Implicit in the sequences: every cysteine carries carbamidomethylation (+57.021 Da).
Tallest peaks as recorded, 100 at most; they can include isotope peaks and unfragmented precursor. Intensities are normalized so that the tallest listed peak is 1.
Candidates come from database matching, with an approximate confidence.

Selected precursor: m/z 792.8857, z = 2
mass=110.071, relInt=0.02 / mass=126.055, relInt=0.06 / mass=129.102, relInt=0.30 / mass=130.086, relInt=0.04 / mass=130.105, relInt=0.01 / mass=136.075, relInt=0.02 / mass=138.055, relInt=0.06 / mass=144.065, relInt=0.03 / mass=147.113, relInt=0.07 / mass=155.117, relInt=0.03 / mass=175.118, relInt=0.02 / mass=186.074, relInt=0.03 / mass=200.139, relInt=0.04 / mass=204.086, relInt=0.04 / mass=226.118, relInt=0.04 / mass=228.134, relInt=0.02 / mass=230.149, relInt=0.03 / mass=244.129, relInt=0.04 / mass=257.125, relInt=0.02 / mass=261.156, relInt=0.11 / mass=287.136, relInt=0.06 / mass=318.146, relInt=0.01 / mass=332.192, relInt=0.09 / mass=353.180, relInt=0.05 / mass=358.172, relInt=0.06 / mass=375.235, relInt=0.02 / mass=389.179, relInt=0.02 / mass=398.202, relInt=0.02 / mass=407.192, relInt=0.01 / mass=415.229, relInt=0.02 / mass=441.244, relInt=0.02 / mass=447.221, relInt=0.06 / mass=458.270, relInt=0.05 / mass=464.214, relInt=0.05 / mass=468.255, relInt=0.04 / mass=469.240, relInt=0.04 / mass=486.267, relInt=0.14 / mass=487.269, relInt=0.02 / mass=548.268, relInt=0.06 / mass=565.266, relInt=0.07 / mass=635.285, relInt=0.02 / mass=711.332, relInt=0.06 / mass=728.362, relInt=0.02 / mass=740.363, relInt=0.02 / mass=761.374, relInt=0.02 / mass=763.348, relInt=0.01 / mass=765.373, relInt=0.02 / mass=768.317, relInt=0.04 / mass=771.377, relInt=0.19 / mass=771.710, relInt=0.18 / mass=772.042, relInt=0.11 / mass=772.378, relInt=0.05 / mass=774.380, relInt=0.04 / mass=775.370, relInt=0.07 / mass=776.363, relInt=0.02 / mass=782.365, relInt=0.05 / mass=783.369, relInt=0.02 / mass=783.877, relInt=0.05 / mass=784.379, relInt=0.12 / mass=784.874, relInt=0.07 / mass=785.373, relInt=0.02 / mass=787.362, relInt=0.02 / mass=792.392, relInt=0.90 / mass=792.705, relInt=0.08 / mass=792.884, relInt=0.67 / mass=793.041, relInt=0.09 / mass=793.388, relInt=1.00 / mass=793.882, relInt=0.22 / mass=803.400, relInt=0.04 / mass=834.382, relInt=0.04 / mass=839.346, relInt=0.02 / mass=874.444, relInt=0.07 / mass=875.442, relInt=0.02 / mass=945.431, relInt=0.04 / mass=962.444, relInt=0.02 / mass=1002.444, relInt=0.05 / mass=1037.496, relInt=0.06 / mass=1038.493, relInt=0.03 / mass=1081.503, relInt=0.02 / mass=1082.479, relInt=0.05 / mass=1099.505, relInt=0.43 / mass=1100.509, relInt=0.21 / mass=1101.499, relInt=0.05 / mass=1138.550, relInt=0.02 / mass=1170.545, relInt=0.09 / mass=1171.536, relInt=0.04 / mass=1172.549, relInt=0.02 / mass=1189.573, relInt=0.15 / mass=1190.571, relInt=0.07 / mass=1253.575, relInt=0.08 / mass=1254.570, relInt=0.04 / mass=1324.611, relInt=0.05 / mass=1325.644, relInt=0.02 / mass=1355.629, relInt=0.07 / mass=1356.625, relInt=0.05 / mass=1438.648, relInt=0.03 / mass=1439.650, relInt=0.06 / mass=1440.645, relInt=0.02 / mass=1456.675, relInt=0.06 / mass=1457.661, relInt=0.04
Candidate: KTGQAPGYAYTDANK
How sure: firm
Next best: -
PTMs: none
Elemental formula: C69H105N19O24
Calculated mass: 1583.7580 Da
Precursor mass error: -0.7 ppm
Matched intensity: 62%
Cleavages seen: 13 of 14
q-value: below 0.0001
Protein match: Cytochrome c domain-containing protein (100118315, A0A7M7GB81)
Species: Nasonia vitripennis
Measured neutral mass: 1583.757 Da
Residues whose order the peaks leave open: G3-Q4
Fragment annotation: y1-H2O 129.102, y1-NH3 130.086, y1-H2O isotope 130.105, imm(Y) 136.075, y1 147.113, int(APG) 226.118, b2 230.149, y2-NH3 244.129, int(GQA) 257.125, y2 261.156, int(TGQ) 287.136, int(PGY) 318.146, y3 332.192, int(TGQA) 358.172, int(APGY) 389.179, b4-NH3 398.202, b4 415.229, y4 447.221, a5 458.270, y8-H2O++ 464.214, b5-H2O 468.255, b5-NH3 469.240, b5 486.267, b5 isotope 487.269, y5 548.268, y6 711.332, y7 782.365, y7 isotope 783.369, parent-H2O++ 783.877, parent-NH3++ 784.379, parent-NH3++ isotope 784.874, parent-NH3++ 2nd isotope 785.373, parent++ 792.884, parent++ isotope 793.388, b8 803.400, b9 874.444, b9 isotope 875.442, y8 945.431, y9 1002.444, b10 1037.496, b10 isotope 1038.493, y10-H2O 1081.503, y10-NH3 1082.479, y10 1099.505, y10 isotope 1100.509, b11 1138.550, y11 1170.545, b12 1253.575, b12 isotope 1254.570, b13 1324.611, y13 1355.629, y13 isotope 1356.625, b14 1438.648, y14-NH3 1439.650, y14-NH3 isotope 1440.645, y14 1456.675

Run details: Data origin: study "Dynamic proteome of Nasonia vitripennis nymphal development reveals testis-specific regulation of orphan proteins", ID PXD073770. The material is from Nasonia vitripennis. The protease used was trypsin. For these measurements the instrument was Q Exactive HF.